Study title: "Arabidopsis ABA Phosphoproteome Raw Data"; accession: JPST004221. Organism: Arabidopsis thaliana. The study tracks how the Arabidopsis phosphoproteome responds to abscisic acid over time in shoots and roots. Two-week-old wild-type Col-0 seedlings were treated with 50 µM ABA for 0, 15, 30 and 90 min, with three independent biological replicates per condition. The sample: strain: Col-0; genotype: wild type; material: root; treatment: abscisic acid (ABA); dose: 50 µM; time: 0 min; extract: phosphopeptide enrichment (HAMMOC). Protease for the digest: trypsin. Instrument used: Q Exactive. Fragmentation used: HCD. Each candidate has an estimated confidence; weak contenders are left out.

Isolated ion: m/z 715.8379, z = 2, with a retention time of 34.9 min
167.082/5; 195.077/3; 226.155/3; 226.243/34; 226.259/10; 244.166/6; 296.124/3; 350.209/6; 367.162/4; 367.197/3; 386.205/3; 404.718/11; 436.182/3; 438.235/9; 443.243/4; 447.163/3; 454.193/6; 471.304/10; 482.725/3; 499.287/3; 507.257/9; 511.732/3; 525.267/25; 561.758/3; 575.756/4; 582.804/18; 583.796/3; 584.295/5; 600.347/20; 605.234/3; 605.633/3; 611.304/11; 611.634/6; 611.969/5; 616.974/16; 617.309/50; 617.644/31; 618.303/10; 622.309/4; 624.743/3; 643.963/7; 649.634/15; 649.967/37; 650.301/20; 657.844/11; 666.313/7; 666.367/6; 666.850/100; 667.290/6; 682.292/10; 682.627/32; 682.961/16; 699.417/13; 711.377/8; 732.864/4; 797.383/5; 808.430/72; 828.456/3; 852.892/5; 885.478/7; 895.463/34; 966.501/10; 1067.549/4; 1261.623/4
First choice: VS(+79.97)PTASPPPASSPR
Chance of being right: 99%
Mods: phosphorylation on S2 | Monoisotopic mass: 1429.6603 Da | Mass error: +0.7 ppm | Intensity explained: 44% | Neutral mass: 1429.661 Da | Residues the ladder does not order: V1-S2, P8-R14
Peak identities:
167.082/5 (unassigned); 195.077/3 (unassigned); 226.155/3 (unassigned); 226.243/34 (unassigned); 226.259/10 (unassigned); 244.166/6 (unassigned); 296.124/3 (unassigned); 350.209/6 (unassigned); 367.162/4 (unassigned); 367.197/3 (b_4-H3PO4); 386.205/3 (unassigned); 404.718/11 (y_8^2); 436.182/3 (unassigned); 438.235/9 (b_5-H3PO4); 443.243/4 (unassigned); 447.163/3 (b_4-H2O); 454.193/6 (unassigned); 471.304/10 (unassigned); 482.725/3 (unassigned); 499.287/3 (unassigned); 507.257/9 (unassigned); 511.732/3 (unassigned); 525.267/25 (b_6-H3PO4); 561.758/3 (unassigned); 575.756/4 (unassigned); 582.804/18 (y_12^2); 583.796/3 (unassigned); 584.295/5 (unassigned); 600.347/20 (unassigned); 605.234/3 (b_6-H2O); 605.633/3 (unassigned); 611.304/11 (unassigned); 611.634/6 (unassigned); 611.969/5 (unassigned); 616.974/16 (unassigned); 617.309/50 (y_13-H3PO4^2); 617.644/31 (unassigned); 618.303/10 (unassigned); 622.309/4 (unassigned); 624.743/3 (unassigned); 643.963/7 (unassigned); 649.634/15 (unassigned); 649.967/37 (unassigned); 650.301/20 (unassigned); 657.844/11 (unassigned); 666.313/7 (unassigned); 666.367/6 (unassigned); 666.850/100 (parent-H3PO4^2); 667.290/6 (unassigned); 682.292/10 (unassigned); 682.627/32 (unassigned); 682.961/16 (unassigned); 699.417/13 (unassigned); 711.377/8 (y_7); 732.864/4 (unassigned); 797.383/5 (unassigned); 808.430/72 (y_8); 828.456/3 (unassigned); 852.892/5 (unassigned); 885.478/7 (unassigned); 895.463/34 (y_9); 966.501/10 (y_10); 1067.549/4 (y_11); 1261.623/4 (unassigned)